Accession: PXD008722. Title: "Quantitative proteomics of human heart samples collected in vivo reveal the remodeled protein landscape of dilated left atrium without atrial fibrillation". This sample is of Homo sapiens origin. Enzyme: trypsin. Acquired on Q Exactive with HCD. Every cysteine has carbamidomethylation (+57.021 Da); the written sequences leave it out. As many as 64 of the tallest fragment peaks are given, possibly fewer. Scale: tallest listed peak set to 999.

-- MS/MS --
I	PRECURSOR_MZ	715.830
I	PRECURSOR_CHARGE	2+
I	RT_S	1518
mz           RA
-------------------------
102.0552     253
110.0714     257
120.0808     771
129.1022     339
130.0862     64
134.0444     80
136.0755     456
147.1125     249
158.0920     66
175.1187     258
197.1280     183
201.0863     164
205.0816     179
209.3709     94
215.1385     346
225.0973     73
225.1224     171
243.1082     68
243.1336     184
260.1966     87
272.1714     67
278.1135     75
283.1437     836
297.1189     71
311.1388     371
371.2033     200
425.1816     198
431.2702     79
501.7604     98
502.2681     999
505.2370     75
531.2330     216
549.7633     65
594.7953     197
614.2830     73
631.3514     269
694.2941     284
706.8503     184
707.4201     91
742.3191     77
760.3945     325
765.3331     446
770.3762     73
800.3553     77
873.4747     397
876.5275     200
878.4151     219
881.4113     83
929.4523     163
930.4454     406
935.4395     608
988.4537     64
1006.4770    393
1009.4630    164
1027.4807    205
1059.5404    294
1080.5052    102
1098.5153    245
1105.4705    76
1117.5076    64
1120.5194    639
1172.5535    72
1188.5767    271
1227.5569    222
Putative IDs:
#1 FYNAGLAYCHSK [very strong, 99%]
Mods: only the fixed ones; Matched intensity: 46%; Bond coverage: 9 of 11; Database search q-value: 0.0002; From protein: Retinol dehydrogenase 11 (RDH11, Q8TC12); Protein's organism: Homo sapiens; Stretches of unproven order: F1-Y2, H10-S11
Fragment annotation:
imm(H)	110.0714
imm(F)	120.0808
y1-H2O	129.1022
y1-NH3	130.0862
imm(Y)	136.0755
y1	147.1125
int HS	225.0973
int NAG	243.1082
int YN	278.1135
a2	283.1437
b2	311.1388
y3	371.2033
b3	425.1816
y4	531.2330
y5	694.2941
y6	765.3331
y7	878.4151
y8	935.4395
y9	1006.4770
y10	1120.5194